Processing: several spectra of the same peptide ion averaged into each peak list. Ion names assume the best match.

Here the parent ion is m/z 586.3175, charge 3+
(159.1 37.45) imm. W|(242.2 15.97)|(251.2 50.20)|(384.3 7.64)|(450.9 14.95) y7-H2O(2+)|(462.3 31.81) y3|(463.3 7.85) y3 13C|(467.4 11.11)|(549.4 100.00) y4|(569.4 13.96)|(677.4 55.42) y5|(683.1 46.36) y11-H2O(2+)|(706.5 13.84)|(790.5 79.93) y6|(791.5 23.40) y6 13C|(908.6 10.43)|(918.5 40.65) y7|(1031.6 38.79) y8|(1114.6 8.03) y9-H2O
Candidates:
  NFILHTLQLQSWEK (probable, 90%)
Chemical formula: C82H125N21O22
Monoisotopic mass: 1755.9308 Da

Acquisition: Derived from Zea mays. Fragmentation | HCD. Low-resolution MS/MS; allow 0.5 m/z on fragment masses.